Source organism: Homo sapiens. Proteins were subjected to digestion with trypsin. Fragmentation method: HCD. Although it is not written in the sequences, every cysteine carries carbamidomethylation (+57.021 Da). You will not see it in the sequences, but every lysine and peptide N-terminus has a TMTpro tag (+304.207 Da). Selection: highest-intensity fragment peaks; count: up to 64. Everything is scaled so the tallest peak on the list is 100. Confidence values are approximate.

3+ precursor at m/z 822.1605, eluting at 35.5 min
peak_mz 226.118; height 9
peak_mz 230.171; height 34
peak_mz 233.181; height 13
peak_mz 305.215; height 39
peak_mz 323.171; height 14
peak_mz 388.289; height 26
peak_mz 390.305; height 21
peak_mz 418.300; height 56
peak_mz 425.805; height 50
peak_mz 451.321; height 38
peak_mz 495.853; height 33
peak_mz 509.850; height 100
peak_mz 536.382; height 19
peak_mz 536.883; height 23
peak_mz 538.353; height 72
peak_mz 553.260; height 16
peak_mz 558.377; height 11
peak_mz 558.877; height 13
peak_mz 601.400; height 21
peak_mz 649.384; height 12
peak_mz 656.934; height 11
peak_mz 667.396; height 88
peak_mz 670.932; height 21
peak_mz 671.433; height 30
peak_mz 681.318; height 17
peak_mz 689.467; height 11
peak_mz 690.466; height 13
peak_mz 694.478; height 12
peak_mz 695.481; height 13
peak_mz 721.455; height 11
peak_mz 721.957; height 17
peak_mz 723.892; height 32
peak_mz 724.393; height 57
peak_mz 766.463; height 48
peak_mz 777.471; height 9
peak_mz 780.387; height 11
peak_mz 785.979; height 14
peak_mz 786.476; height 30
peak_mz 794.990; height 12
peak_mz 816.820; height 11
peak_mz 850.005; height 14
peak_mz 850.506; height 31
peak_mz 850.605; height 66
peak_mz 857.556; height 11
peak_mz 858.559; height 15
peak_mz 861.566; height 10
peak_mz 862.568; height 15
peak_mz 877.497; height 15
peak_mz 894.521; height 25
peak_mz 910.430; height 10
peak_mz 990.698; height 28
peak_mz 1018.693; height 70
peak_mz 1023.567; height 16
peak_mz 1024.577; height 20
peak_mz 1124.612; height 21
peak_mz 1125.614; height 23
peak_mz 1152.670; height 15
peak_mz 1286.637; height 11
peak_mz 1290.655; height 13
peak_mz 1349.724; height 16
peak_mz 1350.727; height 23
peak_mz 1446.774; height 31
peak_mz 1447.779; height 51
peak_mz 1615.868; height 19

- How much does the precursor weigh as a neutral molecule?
  In daltons, 2463.460, from (m/z − 1.00728) × 3.

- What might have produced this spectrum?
    IKPAPPQTEQVESK, 99%

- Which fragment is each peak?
  - b4^2, 509.850
- y3, 667.396
- y2, 538.353
- b4, 1018.693
- b2, 850.605
- b1, 418.300
- y10 13C, 1447.779
- b2^2, 425.805
- y4, 766.463
- tag ion, 305.215
- y1, 451.321
- y10^2, 723.892
- y10, 1446.774
- b7^2 13C, 671.433
- a4, 990.698
- y5, 894.521
- y9 13C, 1350.727
- y7 13C, 1125.614
- a1, 390.305
- b7^2, 670.932
- internal KPA, 601.400
- y7, 1124.612
- y6 13C, 1024.577
- b8^2 13C, 721.957
- internal PPQTEQ, 681.318
- y6, 1023.567
- y9, 1349.724
- internal PPQTE, 553.260
- y5-NH3, 877.497
- b9^2, 785.979
- b10^2, 850.005
- internal PPQ, 323.171
- b5^2 13C, 558.877
- y3-H2O, 649.384
- b8^2, 721.455
- b5^2, 558.377
- internal PQ, 226.118
- b9-NH3^2, 777.471

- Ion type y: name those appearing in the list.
  y1, y2, y3, y4, y5, y6, y7, y9 and y10.

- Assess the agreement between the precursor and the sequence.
  The deviation from the calculated m/z of 822.1579 is +3.2 ppm.